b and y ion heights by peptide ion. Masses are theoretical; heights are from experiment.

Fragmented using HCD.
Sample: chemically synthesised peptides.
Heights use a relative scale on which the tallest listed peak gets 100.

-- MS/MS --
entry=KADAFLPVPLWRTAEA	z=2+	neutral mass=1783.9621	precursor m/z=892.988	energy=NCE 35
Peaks
(200.139 7%) (b2)
(315.166 19%) (b3)
(386.203 12%) (b4)
(472.253 2%) (y8^2+)
(533.272 20%) (b5)
(547.283 5%) (y5)
(646.356 30%) (b6)
(733.363 4%) (y6)
(743.409 2%) (b7)
(842.477 5%) (b8)
(846.447 1%) (y7)
(943.500 28%) (y8)
(1042.568 4%) (y9)
(1052.614 1%) (b10)
(1139.621 100%) (y10)
(1252.705 14%) (y11)
(1399.773 3%) (y12)

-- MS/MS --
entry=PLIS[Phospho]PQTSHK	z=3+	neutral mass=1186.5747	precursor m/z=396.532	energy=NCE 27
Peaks
(147.113 16%) (y1)
(211.144 36%) (b2)
(236.629 8%) (y4^2+)
(284.172 23%) (y2)
(324.228 5%) (b3)
(349.185 29%) (y6^2+)
(371.204 31%) (y3)
(432.684 2%) (y7^2+)
(472.251 100%) (y4)
(521.242 1%) (b9^2+)
(545.768 4%) (y9^2+)
(600.310 10%) (y5)
(697.363 13%) (y6)
(716.338 2%) (b6)

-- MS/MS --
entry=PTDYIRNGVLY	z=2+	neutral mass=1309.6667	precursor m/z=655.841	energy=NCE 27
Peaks
(182.081 100%) (y1)
(199.108 8%) (b2)
(295.165 20%) (y2)
(314.135 7%) (b3)
(459.227 9%) (b8^2+)
(477.198 7%) (b4)
(508.762 30%) (b9^2+)
(556.790 3%) (y9^2+)
(565.298 30%) (y5)
(590.282 2%) (b5)
(721.399 9%) (y6)
(746.383 3%) (b6)
(834.483 6%) (y7)
(917.448 4%) (b8)
(997.547 6%) (y8)
(1016.516 34%) (b9)
(1112.573 20%) (y9)
(1213.621 12%) (y10)

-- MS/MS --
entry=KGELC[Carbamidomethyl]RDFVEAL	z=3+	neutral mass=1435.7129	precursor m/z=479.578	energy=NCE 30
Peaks
(132.102 69%) (y1)
(186.124 1%) (b2)
(203.139 30%) (y2)
(315.166 2%) (b3)
(430.208 8%) (b7^2+)
(503.742 25%) (b8^2+)
(553.277 50%) (b9^2+)
(617.798 100%) (b10^2+)
(653.316 59%) (b11^2+)
(859.409 2%) (b7)
(1006.477 2%) (b8)
(1105.546 1%) (b9)

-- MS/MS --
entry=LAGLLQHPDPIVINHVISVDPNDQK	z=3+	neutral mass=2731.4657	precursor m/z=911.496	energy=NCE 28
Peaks
(147.113 12%) (y1)
(185.128 3%) (b2)
(242.150 19%) (b3)
(275.171 19%) (y2)
(355.234 12%) (b4)
(390.198 3%) (y3)
(578.330 3%) (b11^2+)
(596.377 6%) (b6)
(601.294 100%) (y5)
(626.320 6%) (y11^2+)
(683.341 6%) (y12^2+)
(716.321 12%) (y6)
(733.436 34%) (b7)
(809.957 38%) (b15^2+)
(815.389 3%) (y7)
(859.491 38%) (b16^2+)
(894.486 16%) (y16^2+)
(902.421 34%) (y8)
(916.033 19%) (b17^2+)
(945.515 16%) (b9)
(1000.526 34%) (y18^2+)
(1009.083 6%) (b19^2+)
(1015.505 53%) (y9)
(1066.597 38%) (b20^2+)
(1069.055 16%) (y19^2+)
(1114.574 22%) (y10)
(1155.652 9%) (b11)
(1229.658 9%) (b23^2+)
(1254.720 16%) (b12)
(1365.676 9%) (y12)
(1367.805 12%) (b13)
(1481.848 19%) (b14)

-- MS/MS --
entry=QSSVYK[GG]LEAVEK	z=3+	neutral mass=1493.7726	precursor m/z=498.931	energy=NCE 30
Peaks
(147.113 26%) (y1)
(216.098 10%) (b2)
(276.155 32%) (y2)
(303.130 3%) (b3)
(344.697 3%) (y6^2+)
(375.224 19%) (y3)
(404.203 2%) (b6^2+)
(446.261 61%) (y4)
(465.766 23%) (y7^2+)
(547.298 25%) (y8^2+)
(565.262 13%) (b5)
(575.304 89%) (y5)
(596.832 4%) (y9^2+)
(640.348 2%) (y10^2+)
(683.864 4%) (y11^2+)
(688.388 100%) (y6)
(807.400 3%) (b6)
(930.525 13%) (y7)
(1093.589 7%) (y8)

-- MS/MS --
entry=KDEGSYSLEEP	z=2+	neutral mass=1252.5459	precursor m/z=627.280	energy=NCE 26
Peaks
(116.071 100%) (y1)
(245.113 8%) (y2)
(373.172 3%) (b3)
(374.156 2%) (y3)
(384.164 2%) (b7^2+)
(440.706 1%) (b8^2+)
(487.240 1%) (y4)
(505.227 8%) (b9^2+)
(517.225 3%) (b5)
(569.749 6%) (b10^2+)
(680.289 10%) (b6)
(767.321 13%) (b7)
(880.405 24%) (b8)
(881.389 7%) (y8)
(1009.447 47%) (b9)
(1138.490 71%) (b10)

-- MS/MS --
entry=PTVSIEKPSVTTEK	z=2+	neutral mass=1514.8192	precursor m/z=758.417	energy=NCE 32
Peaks
(147.113 16%) (y1)
(199.108 42%) (b2)
(276.155 6%) (y2)
(298.176 16%) (b3)
(377.203 13%) (y3)
(385.208 32%) (b4)
(478.251 19%) (y4)
(498.292 6%) (b5)
(609.832 23%) (y11^2+)
(627.335 10%) (b6)
(659.367 26%) (y12^2+)
(709.891 16%) (y13^2+)
(755.430 13%) (b7)
(761.404 100%) (y7)
(889.499 32%) (y8)
(1018.542 45%) (y9)
(1131.626 19%) (y10)
(1139.631 3%) (b11)
(1218.658 52%) (y11)
(1240.678 3%) (b12)
(1317.726 13%) (y12)
(1369.721 3%) (b13)
(1418.774 10%) (y13)

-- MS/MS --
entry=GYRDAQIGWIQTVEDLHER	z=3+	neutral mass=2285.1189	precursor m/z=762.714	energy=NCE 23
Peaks
(524.254 80%) (b9^2+)
(563.778 40%) (y9^2+)
(580.796 40%) (b10^2+)
(620.320 40%) (y10^2+)
(644.825 20%) (b11^2+)
(669.331 20%) (y5)
(691.316 20%) (b6)
(695.349 40%) (b12^2+)
(798.374 100%) (y6)
(804.400 40%) (b7)
(861.421 40%) (b8)
(897.442 60%) (y7)
(998.490 100%) (y8)
(1047.501 80%) (b9)
(1126.549 100%) (y9)
(1160.585 40%) (b10)

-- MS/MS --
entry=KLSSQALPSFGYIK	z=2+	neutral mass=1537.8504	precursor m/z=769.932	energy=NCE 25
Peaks
(147.113 17%) (y1)
(242.186 13%) (b2)
(260.197 13%) (y2)
(329.218 7%) (b3)
(423.260 5%) (y3)
(480.282 8%) (y4)
(544.309 8%) (b5)
(558.806 5%) (b11^2+)
(615.346 13%) (b6)
(627.350 5%) (y5)
(640.338 10%) (b12^2+)
(696.880 3%) (b13^2+)
(705.885 7%) (y13^2+)
(714.382 2%) (y6)
(728.430 63%) (b7)
(811.435 100%) (y7)
(825.483 2%) (b8)
(924.519 27%) (y8)
(995.556 27%) (y9)
(1059.583 7%) (b10)
(1116.605 10%) (b11)
(1123.615 8%) (y10)
(1210.647 10%) (y11)
(1279.668 22%) (b12)
(1297.679 45%) (y12)
(1392.752 13%) (b13)
(1410.763 15%) (y13)

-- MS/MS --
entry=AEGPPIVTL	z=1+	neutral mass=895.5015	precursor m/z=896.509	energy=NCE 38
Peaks
(201.087 63%) (b2)
(233.150 18%) (y2)
(258.108 100%) (b3)
(332.218 8%) (y3)
(355.161 69%) (b4)
(452.214 68%) (b5)
(542.355 25%) (y5)
(565.298 65%) (b6)
(639.408 96%) (y6)
(664.366 19%) (b7)

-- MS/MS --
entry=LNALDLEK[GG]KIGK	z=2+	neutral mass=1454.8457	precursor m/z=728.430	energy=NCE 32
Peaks
(147.113 19%) (y1)
(204.134 50%) (y2)
(228.134 81%) (b2)
(299.171 100%) (b3)
(317.218 21%) (y3)
(412.255 3%) (b4)
(445.313 13%) (y4)
(465.293 5%) (y7^2+)
(522.806 11%) (y8^2+)
(527.282 13%) (b5)
(579.348 20%) (y9^2+)
(614.867 28%) (y10^2+)
(640.366 4%) (b6)
(671.888 24%) (y11^2+)
(687.451 27%) (y5)
(816.494 32%) (y6)
(929.578 37%) (y7)
(1011.547 13%) (b8)
(1044.605 85%) (y8)
(1139.642 8%) (b9)
(1157.689 37%) (y9)
(1228.726 25%) (y10)
(1252.726 9%) (b10)

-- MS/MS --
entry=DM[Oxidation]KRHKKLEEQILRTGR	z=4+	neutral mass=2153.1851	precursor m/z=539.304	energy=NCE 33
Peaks
(175.119 7%) (y1)
(333.188 3%) (y3)
(342.666 2%) (b5^2+)
(406.713 18%) (b6^2+)
(422.262 15%) (y7^2+)
(448.265 13%) (y11^3+)
(470.761 16%) (b7^2+)
(480.586 2%) (b11^3+)
(486.783 18%) (y8^2+)
(490.963 20%) (y12^3+)
(527.303 7%) (b8^2+)
(536.650 10%) (y13^3+)
(547.266 3%) (b4)
(551.304 39%) (y9^2+)
(588.683 10%) (y14^3+)
(591.824 2%) (b9^2+)
(607.846 100%) (y10^2+)
(631.382 21%) (y15^3+)
(656.346 5%) (b10^2+)
(671.894 59%) (y11^2+)
(684.325 8%) (b5)
(720.375 3%) (b11^2+)
(735.941 7%) (y12^2+)
(812.420 3%) (b6)